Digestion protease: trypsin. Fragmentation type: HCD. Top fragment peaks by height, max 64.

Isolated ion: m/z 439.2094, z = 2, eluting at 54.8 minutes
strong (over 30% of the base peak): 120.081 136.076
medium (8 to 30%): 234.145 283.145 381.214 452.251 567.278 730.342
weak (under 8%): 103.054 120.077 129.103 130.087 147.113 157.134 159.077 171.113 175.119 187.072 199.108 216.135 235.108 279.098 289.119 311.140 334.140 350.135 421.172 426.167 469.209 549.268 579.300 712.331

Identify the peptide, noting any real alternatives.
{"FYDAFSK": "99%"}

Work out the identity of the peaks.
147.113,y1
234.145,y2
381.214,y3
452.251,y4
567.278,y5
730.342,y6
311.140,b2
426.167,b3
129.103,y1-H2O
130.087,y1-NH3
216.135,y2-H2O
549.268,y5-H2O
712.331,y6-H2O
283.145,a2
159.077,DA-CO internal
187.072,DA internal
235.108,FS internal
279.098,YD internal
334.140,DAF internal
350.135,YDA internal
421.172,DAFS internal
120.081,immonium F
136.076,immonium Y

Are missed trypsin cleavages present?
Zero.

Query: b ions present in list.
b2 and b3.

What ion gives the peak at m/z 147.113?
The ion observed at m/z 147.113 is y1. It represents the last residue (K), charge 1+.

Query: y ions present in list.
y1, y2, y3, y4, y5 and y6.